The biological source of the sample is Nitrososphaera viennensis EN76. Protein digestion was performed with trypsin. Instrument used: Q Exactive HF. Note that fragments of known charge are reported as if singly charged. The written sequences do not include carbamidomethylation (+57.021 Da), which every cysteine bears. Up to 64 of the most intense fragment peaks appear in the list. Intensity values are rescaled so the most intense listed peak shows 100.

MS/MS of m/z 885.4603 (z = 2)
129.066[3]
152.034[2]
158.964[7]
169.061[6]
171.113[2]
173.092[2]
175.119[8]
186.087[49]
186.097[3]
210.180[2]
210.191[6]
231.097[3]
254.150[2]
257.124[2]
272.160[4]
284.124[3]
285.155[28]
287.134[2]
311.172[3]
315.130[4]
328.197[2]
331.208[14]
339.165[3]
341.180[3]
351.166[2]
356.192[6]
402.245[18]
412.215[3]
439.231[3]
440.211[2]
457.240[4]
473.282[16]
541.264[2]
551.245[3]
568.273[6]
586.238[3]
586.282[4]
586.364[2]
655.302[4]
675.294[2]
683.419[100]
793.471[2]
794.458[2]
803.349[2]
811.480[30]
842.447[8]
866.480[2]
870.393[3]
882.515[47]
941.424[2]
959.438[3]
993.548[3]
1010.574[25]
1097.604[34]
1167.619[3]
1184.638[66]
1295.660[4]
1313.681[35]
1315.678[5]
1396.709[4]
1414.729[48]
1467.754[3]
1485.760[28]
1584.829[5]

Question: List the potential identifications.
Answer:
1. GQVATESSQAQPLAAGVR (prob. 0.99)

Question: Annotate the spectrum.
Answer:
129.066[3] internal AG
152.034[2] none
158.964[7] none
169.061[6] b2-NH3
171.113[2] internal VA
173.092[2] internal AT
175.119[8] y1
186.087[49] b2
186.097[3] none
210.180[2] none
210.191[6] none
231.097[3] internal TE
254.150[2] internal VAT-H2O
257.124[2] none
272.160[4] internal VAT
284.124[3] none
285.155[28] b3
287.134[2] internal SQA
311.172[3] none
315.130[4] none
328.197[2] a4
331.208[14] y3
339.165[3] b4-NH3
341.180[3] none
351.166[2] none
356.192[6] b4
402.245[18] y4
412.215[3] none
439.231[3] b5-H2O
440.211[2] b5-NH3
457.240[4] b5
473.282[16] y5
541.264[2] none
551.245[3] none
568.273[6] b6-H2O
586.238[3] none
586.282[4] b6
586.364[2] y6
655.302[4] b7-H2O
675.294[2] none
683.419[100] y7
793.471[2] none
794.458[2] y8-NH3
803.349[2] none
811.480[30] y8
842.447[8] none
866.480[2] none
870.393[3] b9-H2O
882.515[47] y9
941.424[2] b10-H2O
959.438[3] b10
993.548[3] y10-NH3
1010.574[25] y10
1097.604[34] y11
1167.619[3] y12-NH3
1184.638[66] y12
1295.660[4] y13-H2O
1313.681[35] y13
1315.678[5] none
1396.709[4] y14-H2O
1414.729[48] y14
1467.754[3] y15-H2O
1485.760[28] y15
1584.829[5] y16

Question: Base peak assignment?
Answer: m/z 683.419 is labelled y7, which refers to the last 7 residues (PLAAGVR), charge 1+.